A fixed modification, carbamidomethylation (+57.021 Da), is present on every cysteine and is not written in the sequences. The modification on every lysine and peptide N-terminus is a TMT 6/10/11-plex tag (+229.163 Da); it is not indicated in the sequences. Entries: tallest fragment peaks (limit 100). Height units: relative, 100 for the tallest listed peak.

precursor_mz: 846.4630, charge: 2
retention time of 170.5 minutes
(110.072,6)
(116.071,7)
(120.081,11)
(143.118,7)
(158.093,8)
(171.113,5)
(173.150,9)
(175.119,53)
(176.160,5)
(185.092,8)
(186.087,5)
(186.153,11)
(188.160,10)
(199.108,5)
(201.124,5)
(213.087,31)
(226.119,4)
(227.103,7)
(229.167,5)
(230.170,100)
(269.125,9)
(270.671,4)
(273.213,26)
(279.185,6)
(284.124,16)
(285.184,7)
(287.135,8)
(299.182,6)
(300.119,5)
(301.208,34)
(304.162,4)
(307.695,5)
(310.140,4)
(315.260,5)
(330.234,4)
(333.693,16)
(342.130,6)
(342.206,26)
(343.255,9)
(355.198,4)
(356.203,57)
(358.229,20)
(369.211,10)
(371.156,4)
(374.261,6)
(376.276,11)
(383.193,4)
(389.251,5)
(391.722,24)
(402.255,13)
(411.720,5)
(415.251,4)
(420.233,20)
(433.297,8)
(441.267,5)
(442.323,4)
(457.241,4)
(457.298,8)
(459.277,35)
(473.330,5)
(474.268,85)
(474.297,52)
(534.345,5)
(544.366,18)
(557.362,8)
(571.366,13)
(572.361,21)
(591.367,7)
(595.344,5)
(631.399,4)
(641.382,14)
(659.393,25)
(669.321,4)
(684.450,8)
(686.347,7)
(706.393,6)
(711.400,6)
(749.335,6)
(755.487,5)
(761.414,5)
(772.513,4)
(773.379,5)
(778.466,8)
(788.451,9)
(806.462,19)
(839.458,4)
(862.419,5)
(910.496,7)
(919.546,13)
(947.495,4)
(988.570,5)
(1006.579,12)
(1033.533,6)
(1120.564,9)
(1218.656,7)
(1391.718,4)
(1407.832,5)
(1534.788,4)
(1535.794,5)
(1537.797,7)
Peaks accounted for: 175.12: y1; 304.16: y2; 474.27: y4; 686.35: y6; 773.38: y7; 1033.53: y9; 1120.56: y10; 1391.72: y13; 301.21: b1; 402.26: b2; 459.28: b3; 572.36: b4; 659.39: b5; 806.46: b6; 919.55: b7; 1006.58: b8; 1218.66: b10; 158.09: y1-NH3; 287.14: y2-NH3; 457.24: y4-NH3; 669.32: y6-NH3; 441.27: b3-H2O; 641.38: b5-H2O; 788.45: b6-H2O; 988.57: b8-H2O; 273.21: a1; 374.26: a2; 544.37: a4; 631.40: a5; 778.47: a6; 284.12: PDA internal; 300.12: SPD internal; 371.16: SPDA internal; 383.19: PDAV internal; 120.08: imm(F); 230.17: whole tag
Top candidate: ATGLSFLSPDAVER, probability 99%
Formula: C72[13C]4H123N18[15N]O24
Precursor error: +1.3 ppm
Share of listed intensity explained: 51%
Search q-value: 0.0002
Protein: Nitrite/Sulfite reductase ferredoxin-like domain-containing protein (EHUX00137_LOCUS34669, A0A7S3T9G2)
Taxon: Emiliania huxleyi
Order not shown by the fragments: P9-D10, A11-V12
Likely interfering peptide: GAM[+15.9949]DELIGQLEPETVDGTGK/3 at m/z 845.44, with 358.23: b2; 376.28: y1; 433.30: y2; 534.35: y3; 591.37: y4; 706.39: y5; 749.34: b5; 862.42: b6

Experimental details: The sample material stems from Emiliania huxleyi. For digestion, trypsin was used. The measurements used Q Exactive HF as the mass spectrometer and HCD for fragmentation.